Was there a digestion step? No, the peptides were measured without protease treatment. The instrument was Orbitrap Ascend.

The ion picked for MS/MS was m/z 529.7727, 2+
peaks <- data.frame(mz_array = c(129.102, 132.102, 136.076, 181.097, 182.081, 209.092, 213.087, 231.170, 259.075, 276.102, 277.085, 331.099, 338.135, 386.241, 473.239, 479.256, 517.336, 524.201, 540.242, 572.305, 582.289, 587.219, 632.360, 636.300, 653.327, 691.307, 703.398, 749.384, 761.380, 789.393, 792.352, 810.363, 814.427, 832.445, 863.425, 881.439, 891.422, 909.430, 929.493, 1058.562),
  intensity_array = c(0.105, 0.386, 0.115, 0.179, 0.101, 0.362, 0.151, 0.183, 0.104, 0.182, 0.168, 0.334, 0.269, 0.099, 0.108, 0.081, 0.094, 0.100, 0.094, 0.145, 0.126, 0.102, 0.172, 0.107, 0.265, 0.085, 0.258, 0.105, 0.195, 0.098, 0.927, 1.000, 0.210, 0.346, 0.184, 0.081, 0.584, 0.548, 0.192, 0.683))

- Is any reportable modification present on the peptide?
  None.

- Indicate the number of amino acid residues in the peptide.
  10 residues long.

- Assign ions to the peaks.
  [(132.102, "y1 +L"), (231.170, "y2 +V"), (517.336, "y5 +KGT"), (632.360, "y6 +D"), (703.398, "y7 +A"), (832.445, "y8 +E"), (929.493, "y9 +P"), (814.427, "y8-H2O"), (209.092, "b2-H2O"), (338.135, "b3-H2O"), (524.201, "b5-H2O"), (810.363, "b8-H2O"), (909.430, "b9-H2O"), (386.241, "internal KGTV")]

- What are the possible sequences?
  EPEADKGTVL, 0.99

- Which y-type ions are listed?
  y1, y2, y5, y6, y7, y8 and y9.